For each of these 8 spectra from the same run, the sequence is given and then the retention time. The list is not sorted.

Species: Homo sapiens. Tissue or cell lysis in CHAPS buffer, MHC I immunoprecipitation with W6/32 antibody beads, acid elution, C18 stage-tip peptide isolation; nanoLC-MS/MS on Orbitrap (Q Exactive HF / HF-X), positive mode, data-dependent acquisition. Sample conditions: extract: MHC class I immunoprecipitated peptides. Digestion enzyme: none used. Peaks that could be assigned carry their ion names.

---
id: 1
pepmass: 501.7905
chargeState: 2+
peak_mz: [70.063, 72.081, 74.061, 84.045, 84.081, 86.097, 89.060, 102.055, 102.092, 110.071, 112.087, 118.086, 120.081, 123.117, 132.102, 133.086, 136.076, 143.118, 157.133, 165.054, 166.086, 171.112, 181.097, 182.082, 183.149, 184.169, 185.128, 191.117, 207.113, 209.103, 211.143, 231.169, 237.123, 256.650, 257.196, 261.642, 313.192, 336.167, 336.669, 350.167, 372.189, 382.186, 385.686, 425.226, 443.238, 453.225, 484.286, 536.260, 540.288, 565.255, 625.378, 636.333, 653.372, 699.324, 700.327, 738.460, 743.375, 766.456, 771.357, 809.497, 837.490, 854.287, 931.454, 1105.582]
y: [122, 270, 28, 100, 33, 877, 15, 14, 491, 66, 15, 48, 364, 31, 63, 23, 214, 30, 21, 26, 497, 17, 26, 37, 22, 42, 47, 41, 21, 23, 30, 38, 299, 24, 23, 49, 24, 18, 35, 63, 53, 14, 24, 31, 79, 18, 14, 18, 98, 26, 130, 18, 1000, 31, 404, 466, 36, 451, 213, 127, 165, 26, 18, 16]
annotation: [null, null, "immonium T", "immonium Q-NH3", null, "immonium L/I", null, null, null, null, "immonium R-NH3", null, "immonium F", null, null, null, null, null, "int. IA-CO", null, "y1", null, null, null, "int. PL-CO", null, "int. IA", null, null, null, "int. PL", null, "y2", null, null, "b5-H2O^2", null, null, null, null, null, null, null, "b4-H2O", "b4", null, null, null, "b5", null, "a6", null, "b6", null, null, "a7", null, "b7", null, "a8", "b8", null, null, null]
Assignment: RQGTPLIAF
Assignment confidence: almost certain
Other possibilities: none found
Recorded at 81.5 min

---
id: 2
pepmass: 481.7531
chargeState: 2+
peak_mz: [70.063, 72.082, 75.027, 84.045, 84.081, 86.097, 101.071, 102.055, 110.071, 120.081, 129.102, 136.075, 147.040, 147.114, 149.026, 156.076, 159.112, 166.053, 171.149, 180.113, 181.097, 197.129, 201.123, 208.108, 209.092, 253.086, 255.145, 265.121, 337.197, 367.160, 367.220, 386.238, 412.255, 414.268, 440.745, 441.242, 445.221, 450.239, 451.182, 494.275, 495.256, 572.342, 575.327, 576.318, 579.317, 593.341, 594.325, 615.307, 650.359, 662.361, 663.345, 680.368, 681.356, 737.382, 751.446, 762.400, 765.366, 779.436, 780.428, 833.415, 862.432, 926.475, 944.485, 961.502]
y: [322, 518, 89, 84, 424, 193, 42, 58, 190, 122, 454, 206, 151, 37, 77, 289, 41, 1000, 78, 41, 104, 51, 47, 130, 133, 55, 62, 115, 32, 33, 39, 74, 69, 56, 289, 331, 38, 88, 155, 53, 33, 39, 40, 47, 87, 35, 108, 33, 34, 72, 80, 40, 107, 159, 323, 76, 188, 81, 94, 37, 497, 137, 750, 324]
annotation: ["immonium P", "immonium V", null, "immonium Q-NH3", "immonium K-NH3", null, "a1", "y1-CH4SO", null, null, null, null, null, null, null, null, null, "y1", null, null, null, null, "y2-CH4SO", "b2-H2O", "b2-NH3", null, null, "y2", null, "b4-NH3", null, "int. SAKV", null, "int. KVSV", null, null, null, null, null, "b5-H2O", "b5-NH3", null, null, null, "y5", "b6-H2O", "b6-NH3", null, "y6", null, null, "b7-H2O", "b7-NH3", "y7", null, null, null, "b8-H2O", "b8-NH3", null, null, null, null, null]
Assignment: QPSAKVSVM(+15.99)
Assignment confidence: almost certain
Other possibilities: none found
Recorded at 34.2 min

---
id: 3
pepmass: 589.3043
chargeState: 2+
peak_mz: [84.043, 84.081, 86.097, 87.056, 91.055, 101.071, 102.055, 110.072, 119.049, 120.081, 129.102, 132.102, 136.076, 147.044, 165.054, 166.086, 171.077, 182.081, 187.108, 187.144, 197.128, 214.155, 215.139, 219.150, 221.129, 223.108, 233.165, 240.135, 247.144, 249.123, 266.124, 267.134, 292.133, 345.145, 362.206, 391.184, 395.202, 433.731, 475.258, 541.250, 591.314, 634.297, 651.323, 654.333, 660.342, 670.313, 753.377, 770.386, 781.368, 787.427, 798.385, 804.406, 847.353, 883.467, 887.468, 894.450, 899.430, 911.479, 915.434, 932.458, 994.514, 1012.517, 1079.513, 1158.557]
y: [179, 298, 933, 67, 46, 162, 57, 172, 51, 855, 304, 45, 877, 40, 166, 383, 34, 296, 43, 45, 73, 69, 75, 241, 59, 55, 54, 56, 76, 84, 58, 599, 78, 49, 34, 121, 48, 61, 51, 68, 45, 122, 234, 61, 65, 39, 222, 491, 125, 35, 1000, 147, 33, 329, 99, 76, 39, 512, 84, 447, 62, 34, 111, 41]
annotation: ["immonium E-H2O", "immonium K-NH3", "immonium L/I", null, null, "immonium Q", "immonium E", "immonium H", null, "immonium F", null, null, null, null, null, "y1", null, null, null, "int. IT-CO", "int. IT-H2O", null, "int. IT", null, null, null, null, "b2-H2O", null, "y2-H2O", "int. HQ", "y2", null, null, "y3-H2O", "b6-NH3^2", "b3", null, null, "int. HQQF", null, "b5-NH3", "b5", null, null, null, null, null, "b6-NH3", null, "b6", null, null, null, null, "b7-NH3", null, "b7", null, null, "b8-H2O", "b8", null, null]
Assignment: KEHQQFITF
Assignment confidence: almost certain
Other possibilities: none found
Recorded at 65.9 min

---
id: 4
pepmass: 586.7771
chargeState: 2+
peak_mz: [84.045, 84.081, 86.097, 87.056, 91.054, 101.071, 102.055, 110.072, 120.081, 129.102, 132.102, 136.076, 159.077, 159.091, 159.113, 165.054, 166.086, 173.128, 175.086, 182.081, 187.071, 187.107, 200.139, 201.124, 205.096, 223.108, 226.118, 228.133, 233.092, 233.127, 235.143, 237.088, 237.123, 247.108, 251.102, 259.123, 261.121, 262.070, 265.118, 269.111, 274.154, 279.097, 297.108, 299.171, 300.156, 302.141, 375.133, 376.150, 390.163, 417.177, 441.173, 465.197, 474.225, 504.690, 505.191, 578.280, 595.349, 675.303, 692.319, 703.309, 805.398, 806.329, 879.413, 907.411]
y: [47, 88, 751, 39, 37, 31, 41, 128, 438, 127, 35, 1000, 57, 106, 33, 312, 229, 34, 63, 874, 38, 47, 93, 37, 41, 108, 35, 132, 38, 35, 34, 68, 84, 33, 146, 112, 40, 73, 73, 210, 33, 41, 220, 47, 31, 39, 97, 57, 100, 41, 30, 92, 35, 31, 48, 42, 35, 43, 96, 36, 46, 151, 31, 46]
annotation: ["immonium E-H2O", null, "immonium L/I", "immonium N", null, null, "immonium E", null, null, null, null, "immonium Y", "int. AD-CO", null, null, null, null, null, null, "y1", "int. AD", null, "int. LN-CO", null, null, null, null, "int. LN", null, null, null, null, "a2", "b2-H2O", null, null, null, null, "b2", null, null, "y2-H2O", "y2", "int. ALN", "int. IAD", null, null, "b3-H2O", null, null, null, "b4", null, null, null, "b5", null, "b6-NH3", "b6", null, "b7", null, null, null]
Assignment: YTEALNIADY
Assignment confidence: almost certain
Other possibilities: none found
Recorded at 83.8 min

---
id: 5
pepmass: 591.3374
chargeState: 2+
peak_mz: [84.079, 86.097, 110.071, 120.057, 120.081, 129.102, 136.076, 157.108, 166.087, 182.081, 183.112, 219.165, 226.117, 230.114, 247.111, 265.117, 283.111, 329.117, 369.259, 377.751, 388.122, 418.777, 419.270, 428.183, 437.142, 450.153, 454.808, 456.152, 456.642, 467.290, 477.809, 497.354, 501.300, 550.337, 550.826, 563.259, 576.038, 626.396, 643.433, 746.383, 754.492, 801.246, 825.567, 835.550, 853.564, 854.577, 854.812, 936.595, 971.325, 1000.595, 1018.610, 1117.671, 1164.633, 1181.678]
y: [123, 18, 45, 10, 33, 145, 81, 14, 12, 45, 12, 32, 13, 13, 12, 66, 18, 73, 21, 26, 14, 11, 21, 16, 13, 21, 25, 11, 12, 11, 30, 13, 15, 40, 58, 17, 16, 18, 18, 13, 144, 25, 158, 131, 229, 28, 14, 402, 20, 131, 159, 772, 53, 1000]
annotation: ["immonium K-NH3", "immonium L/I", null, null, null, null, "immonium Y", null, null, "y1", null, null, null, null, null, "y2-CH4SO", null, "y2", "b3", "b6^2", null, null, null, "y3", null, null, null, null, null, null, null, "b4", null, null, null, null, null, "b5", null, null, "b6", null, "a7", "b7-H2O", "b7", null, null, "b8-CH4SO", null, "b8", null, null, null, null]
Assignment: RLVKEKVM(+15.99)Y
Assignment confidence: almost certain
Other possibilities: none found
Recorded at 32.7 min

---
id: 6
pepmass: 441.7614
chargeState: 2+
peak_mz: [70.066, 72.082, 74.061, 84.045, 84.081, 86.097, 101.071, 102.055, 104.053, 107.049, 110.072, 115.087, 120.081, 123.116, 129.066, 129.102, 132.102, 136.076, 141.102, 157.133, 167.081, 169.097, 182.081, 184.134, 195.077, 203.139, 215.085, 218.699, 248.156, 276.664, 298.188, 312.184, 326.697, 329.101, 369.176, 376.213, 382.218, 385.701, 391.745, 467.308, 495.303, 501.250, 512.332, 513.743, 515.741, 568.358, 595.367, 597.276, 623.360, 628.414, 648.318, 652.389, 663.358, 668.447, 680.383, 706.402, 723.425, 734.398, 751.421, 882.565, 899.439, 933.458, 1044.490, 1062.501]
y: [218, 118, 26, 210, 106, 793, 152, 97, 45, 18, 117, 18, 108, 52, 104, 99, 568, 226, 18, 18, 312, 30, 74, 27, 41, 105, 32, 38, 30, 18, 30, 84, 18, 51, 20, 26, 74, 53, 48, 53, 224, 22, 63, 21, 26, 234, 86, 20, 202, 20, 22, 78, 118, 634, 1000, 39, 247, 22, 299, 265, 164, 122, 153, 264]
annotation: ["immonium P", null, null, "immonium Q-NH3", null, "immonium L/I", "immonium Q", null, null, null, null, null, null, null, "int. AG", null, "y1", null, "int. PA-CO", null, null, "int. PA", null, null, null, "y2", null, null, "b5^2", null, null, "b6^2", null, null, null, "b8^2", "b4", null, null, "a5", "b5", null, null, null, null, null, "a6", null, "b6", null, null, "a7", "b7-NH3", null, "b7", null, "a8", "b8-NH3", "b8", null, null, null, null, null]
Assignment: RPAGLQGAL
Assignment confidence: almost certain
Other possibilities: none found
Recorded at 53.9 min

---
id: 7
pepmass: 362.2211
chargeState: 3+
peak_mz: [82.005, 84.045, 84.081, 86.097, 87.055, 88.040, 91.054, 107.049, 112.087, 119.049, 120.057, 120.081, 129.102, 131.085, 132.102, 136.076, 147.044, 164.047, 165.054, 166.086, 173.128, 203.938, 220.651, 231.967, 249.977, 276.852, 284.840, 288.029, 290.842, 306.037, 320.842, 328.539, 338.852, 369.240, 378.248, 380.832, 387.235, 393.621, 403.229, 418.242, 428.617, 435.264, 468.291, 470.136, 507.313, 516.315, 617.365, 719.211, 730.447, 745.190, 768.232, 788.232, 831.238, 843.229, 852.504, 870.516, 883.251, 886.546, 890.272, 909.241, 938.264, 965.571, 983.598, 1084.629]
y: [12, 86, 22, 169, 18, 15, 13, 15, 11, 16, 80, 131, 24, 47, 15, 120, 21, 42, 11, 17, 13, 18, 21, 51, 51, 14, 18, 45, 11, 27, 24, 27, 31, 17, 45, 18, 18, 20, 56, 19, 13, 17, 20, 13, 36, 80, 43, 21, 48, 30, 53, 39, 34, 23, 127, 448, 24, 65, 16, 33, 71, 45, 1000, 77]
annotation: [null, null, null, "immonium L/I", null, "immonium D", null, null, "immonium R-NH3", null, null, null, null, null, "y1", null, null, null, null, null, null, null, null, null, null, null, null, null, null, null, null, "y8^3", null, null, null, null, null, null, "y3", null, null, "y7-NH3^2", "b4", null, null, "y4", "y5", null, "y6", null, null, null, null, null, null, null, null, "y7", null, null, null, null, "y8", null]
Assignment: TPRLTLRDL
Assignment confidence: almost certain
Other possibilities: none found
Recorded at 67.4 min

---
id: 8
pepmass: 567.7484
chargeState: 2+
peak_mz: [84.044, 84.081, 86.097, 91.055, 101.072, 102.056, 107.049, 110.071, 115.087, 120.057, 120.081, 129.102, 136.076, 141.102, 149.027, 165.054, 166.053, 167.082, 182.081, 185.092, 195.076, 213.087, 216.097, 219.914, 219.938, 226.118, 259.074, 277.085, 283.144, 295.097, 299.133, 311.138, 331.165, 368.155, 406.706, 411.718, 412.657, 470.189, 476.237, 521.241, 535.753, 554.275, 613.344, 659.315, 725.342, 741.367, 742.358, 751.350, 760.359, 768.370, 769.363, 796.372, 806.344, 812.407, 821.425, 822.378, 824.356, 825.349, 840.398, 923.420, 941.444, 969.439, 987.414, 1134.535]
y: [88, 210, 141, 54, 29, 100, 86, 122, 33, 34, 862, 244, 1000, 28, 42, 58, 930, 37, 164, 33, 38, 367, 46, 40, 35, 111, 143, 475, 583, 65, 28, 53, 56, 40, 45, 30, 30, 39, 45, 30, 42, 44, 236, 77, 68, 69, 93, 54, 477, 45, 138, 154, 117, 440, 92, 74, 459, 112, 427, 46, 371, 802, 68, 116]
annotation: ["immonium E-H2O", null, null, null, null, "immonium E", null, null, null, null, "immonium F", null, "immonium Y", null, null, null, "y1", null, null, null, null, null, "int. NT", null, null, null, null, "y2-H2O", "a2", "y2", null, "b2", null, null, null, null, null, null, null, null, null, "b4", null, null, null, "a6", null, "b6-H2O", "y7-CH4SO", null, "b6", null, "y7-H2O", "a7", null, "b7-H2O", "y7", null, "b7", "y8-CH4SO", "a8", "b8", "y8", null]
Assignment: FYSRNTAEM(+15.99)
Assignment confidence: almost certain
Other possibilities: none found
Recorded at 31.0 min